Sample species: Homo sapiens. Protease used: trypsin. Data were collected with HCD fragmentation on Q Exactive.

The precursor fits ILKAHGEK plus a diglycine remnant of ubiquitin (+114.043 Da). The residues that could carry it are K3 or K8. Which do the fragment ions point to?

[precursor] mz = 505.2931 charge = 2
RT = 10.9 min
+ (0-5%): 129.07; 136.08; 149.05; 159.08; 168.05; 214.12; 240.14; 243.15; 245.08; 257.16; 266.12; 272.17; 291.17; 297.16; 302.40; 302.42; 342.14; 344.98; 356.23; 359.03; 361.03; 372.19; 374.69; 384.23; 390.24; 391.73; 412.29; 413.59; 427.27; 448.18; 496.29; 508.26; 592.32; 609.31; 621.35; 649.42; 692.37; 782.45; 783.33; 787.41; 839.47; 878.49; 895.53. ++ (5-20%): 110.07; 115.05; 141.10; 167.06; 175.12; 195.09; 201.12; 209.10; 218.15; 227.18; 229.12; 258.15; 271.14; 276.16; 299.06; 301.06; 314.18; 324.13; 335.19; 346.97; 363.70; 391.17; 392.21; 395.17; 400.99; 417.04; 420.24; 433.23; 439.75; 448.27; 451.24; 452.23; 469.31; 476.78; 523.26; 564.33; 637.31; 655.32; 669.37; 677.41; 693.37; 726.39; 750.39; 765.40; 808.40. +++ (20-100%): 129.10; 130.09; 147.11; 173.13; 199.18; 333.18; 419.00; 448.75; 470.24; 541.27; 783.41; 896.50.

y(3) at 333.18, y(4) at 470.24 and y(5) at 541.27 can be matched with the modification on K3, but not with it on K8. K3 is the site: ILK(gg)AHGEK.

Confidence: 99%
Peak identities:
110.07 Imm-H
129.10 y(1)-H2O
130.09 y(1)-NH3
147.11 y(1)
195.09 int HG
199.18 a(2)
209.10 int AH
227.18 b(2)
258.15 y(2)-H2O
266.12 int AHG
271.14 y(5)++
276.16 y(2)
314.18 int K(gg)A
324.13 int HGE
333.18 y(3)
356.23 int LK(gg)
392.21 y(6)++
395.17 int AHGE
427.27 int LK(gg)A
439.75 y(7)-H2O++
448.75 y(7)++
451.24 int K(gg)AH
452.23 y(4)-H2O
469.31 b(3)
470.24 y(4)
496.29 parent-H2O++
508.26 int K(gg)AHG
523.26 y(5)-H2O
541.27 y(5)
564.33 int LK(gg)AH
649.42 a(5)
677.41 b(5)
765.40 y(6)-H2O
783.41 y(6)
878.49 y(7)-H2O
896.50 y(7)